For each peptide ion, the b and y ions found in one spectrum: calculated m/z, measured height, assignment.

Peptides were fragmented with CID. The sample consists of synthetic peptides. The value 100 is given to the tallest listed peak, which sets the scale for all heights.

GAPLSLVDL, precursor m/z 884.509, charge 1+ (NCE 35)
638.387[100] = b7
756.450[85] = y7
753.414[38] = b8
539.319[29] = b6
339.203[9] = b4
546.313[6] = y5
426.235[4] = b5
459.281[2] = y4

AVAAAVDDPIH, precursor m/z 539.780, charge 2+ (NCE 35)
695.336[100] = y6
596.267[76] = y5
766.373[68] = y7
454.727[60] = y9 2+
483.293[58] = b6
384.224[53] = b5
908.447[43] = y9
837.410[32] = y8
313.187[25] = b4
481.241[25] = y4
242.150[21] = b3
366.214[16] = y3
598.320[15] = b7
713.346[12] = b8
171.113[11] = b2
504.261[6] = y10 2+
419.209[4] = y8 2+
383.690[3] = y7 2+
923.483[3] = b10
269.161[2] = y2
156.077[1] = y1
298.637[1] = y5 2+
810.399[1] = b9

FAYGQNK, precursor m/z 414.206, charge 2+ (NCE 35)
609.299[100] = y5
219.113[41] = b2
446.236[18] = y4
382.176[10] = b3
305.153[8] = y5 2+
680.336[7] = y6
681.299[3] = b6
261.156[2] = y2
389.214[1] = y3
567.256[1] = b5

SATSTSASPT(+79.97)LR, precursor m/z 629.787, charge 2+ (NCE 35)
566.270[100] = y4
653.302[96] = y5
724.339[52] = y6
811.371[51] = y7
550.753[37] = y10 2+
693.305[36] = b8
606.273[29] = b7
535.236[24] = b6
912.419[17] = y8
448.204[15] = b5
500.229[15] = y9 2+
999.451[14] = y9
469.217[13] = y3
586.271[12] = y11 2+
1084.456[10] = b11
288.203[8] = y2
260.124[6] = b3
347.156[5] = b4
790.358[2] = b9
971.372[2] = b10
1100.498[2] = y10
362.673[1] = y6 2+
456.713[1] = y8 2+

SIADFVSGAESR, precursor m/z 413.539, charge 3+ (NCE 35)
303.646[100] = y6 2+
519.252[80] = y5
606.284[43] = y6
391.194[40] = y3
534.256[35] = b5
633.324[28] = b6
201.123[20] = b2
260.130[20] = y5 2+
462.231[18] = y4
777.378[9] = b8
720.356[7] = b7
231.619[5] = y4 2+
387.187[4] = b4
272.160[3] = b3
353.180[3] = y7 2+
426.714[3] = y8 2+
484.228[2] = y9 2+
175.119[1] = y1
196.100[1] = y3 2+
262.151[1] = y2

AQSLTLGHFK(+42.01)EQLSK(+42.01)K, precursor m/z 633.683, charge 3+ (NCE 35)
850.473[100] = y14 2+
806.956[21] = y13 2+
750.414[16] = y12 2+
627.828[6] = b11 2+
200.103[5] = b2
614.838[5] = y9 2+
699.891[5] = y11 2+
643.349[4] = y10 2+
748.399[4] = b13 2+
404.250[3] = y3
563.306[3] = b10 2+
614.351[3] = b6
287.135[2] = b3
691.857[2] = b12 2+
774.436[2] = y6
876.968[2] = b15 2+
400.219[1] = b4
517.334[1] = y4
546.308[1] = y8 2+
645.393[1] = y5

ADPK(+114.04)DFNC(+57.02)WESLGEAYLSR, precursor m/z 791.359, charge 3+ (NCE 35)
609.336[100] = y5
538.298[87] = y4
1093.502[64] = y17 2+
738.378[60] = y6
995.516[60] = y9
795.400[53] = y7
882.370[50] = b14 2+
1055.962[47] = b17 2+
732.796[40] = b11 2+
999.420[33] = b16 2+
908.484[31] = y8
689.280[28] = b10 2+
375.235[26] = y3
917.889[21] = b15 2+
262.151[17] = y2
817.849[17] = b13 2+
1124.558[17] = y10
1062.431[16] = b8
735.838[15] = y12 2+
1099.478[14] = b18 2+
454.745[12] = y8 2+
526.262[11] = b4
641.289[11] = b5
923.907[11] = y15 2+
902.400[10] = b7
498.261[9] = y9 2+
655.822[9] = y11 2+
624.759[8] = b9 2+
531.719[7] = b8 2+
866.393[5] = y14 2+
1044.976[5] = y16 2+
1248.510[5] = b9
1377.553[5] = b10
562.783[4] = y10 2+
1310.638[4] = y11
369.693[2] = y6 2+
398.203[2] = y7 2+
1464.585[2] = b11
1577.669[2] = b12
305.171[1] = y5 2+
394.682[1] = b6 2+

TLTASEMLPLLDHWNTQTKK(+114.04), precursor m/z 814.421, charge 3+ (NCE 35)
1114.062[100] = y18 2+
797.920[96] = y12 2+
919.983[88] = y14 2+
1028.020[70] = y16 2+
854.462[60] = y13 2+
984.504[36] = y15 2+
1063.539[33] = y17 2+
804.908[16] = b14 2+
719.405[8] = y5
1019.527[8] = y7
578.797[6] = y8 2+
603.298[6] = b6
636.310[6] = y9 2+
692.852[6] = y10 2+
734.339[6] = b7
749.394[6] = y11 2+
833.448[6] = y6
1057.560[6] = b10
1091.054[6] = b19 2+
847.423[5] = b8
976.483[5] = b17 2+
1156.586[5] = y8
316.187[4] = b3
387.224[4] = b4
711.869[4] = b13 2+
912.453[4] = b16 2+
1027.007[4] = b18 2+
1170.644[4] = b11
389.251[3] = y2
474.256[3] = b5
490.298[3] = y3
510.267[3] = y7 2+
618.357[3] = y4
861.930[3] = b15 2+
944.476[3] = b9
261.156[2] = y1
360.206[1] = y5 2+
417.227[1] = y6 2+
1271.613[1] = y9
1384.697[1] = y10

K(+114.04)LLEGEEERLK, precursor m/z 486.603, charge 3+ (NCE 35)
551.791[100] = y9 2+
430.727[32] = y7 2+
608.333[23] = y10 2+
337.695[12] = y5 2+
495.249[11] = y8 2+
656.349[10] = b10 2+
469.313[9] = b3
598.356[9] = b4
356.229[8] = b2
674.383[8] = y5
328.192[7] = b5 2+
273.174[6] = y4 2+
545.341[6] = y4
599.807[6] = b9 2+
208.653[4] = y3 2+
784.420[4] = b6
299.682[3] = b4 2+
416.298[3] = y3
655.377[3] = b5
860.447[3] = y7
913.463[2] = b7
147.113[1] = y1
260.197[1] = y2
402.217[1] = y6 2+

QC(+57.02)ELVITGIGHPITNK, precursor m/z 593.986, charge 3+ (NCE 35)
575.833[100] = y11 2+
625.367[83] = y12 2+
519.291[55] = y10 2+
746.430[41] = y14 2+
681.909[28] = y13 2+
468.767[24] = y9 2+
572.340[21] = y5
766.421[10] = y7
355.203[7] = y6 2+
383.714[7] = y7 2+
709.399[7] = y6
760.401[7] = b14 2+
817.422[7] = b15 2+
826.445[7] = y15 2+
709.877[3] = b13 2+

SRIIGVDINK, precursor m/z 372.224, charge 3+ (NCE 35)
489.267[100] = y4
313.703[52] = b6 2+
527.330[27] = b5
470.309[26] = b4
645.357[25] = y6
245.137[24] = y4 2+
294.671[24] = y5 2+
323.182[21] = y6 2+
357.224[19] = b3
626.398[12] = b6
261.156[9] = y2
235.658[8] = b4 2+
264.169[6] = b5 2+
588.335[6] = y5
244.140[4] = b2
147.113[2] = y1
379.724[2] = y7 2+
427.758[2] = b8 2+
484.780[2] = b9 2+
514.317[2] = y9 2+
741.425[1] = b7